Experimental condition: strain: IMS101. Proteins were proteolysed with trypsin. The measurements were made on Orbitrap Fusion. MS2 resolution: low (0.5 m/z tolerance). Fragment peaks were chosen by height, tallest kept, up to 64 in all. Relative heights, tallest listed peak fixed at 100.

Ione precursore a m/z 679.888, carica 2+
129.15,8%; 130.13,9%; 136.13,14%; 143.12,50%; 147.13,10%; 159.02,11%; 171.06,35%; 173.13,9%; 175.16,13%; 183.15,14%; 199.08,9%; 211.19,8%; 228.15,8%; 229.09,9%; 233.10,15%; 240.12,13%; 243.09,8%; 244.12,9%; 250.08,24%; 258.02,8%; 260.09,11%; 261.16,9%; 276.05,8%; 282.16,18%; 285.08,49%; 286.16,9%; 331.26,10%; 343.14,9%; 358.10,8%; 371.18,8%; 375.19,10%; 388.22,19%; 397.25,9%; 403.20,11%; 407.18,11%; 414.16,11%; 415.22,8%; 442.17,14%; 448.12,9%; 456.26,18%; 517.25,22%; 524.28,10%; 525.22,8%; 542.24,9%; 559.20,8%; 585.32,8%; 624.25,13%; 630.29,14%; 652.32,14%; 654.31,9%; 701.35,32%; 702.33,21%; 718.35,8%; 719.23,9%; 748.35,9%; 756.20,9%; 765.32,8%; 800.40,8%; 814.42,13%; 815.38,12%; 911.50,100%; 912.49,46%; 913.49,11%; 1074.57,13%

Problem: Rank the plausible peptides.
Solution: GINYPIALEGALK, 0.99

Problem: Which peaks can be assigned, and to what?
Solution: y9 (911.50), a2 (143.12), b3 (285.08), y9+i (912.49), b2 (171.06), y7 (701.35), y5 (517.25), y4 (388.22), y9²⁺ (456.26), y6 (630.29), imm. Y (136.13), y10 (1074.57), y8 (814.42), y2 (260.09), y3 (331.26), y1 (147.13), b4 (448.12), y2-NH3 (243.09), y1-H2O (129.15), y4-NH3 (371.18)

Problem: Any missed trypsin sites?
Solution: Zero.

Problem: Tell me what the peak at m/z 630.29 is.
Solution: That peak, m/z 630.29, is y6: the last 6 residues (LEGALK), charge 1+.